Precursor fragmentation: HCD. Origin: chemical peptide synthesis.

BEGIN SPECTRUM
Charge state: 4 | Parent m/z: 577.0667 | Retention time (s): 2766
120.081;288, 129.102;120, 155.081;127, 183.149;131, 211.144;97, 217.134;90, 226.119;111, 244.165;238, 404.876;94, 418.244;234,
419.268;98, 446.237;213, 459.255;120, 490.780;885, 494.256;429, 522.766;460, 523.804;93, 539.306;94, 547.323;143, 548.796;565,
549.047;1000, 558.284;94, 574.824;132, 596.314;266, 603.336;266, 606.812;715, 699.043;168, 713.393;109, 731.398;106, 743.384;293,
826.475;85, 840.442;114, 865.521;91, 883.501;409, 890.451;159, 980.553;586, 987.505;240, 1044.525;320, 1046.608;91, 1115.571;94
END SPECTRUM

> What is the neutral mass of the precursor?
Multiplying (m/z − 1.00728) by 4 gives a neutral mass of 2304.238 Da.

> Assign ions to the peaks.
244.165 -> y2 +PK | 459.255 -> y4 +NT | 596.314 -> y5 +H | 743.384 -> y6 +F | 890.451 -> y7 +F | 987.505 -> y8 +P | 494.256 -> y8(2+) | 1044.525 -> y9 +G | 522.766 -> y9(2+) | 1115.571 -> y10 +A | 558.284 -> y10(2+) | 606.812 -> y11(2+) +P | 404.876 -> y11(3+) | 699.043 -> y20(3+) | 731.398 -> y21(3+) +P | 548.796 -> y21(4+) | 211.144 -> b2 +IP | 865.521 -> b9 | 547.323 -> b11(2+) +LD | 129.102 -> y1-18 | 183.149 -> a2 | 155.081 -> PG internal | 226.119 -> PAG internal | 120.081 -> imm F | 549.047 -> y21(4+) isotope

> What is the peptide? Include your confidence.
IPGLGRITGLDPAGPFFHNTPK, probability 90%; IPGLGRITGDLPAGPFFHNTPK, probability 10%
These differ by one swap of neighbours.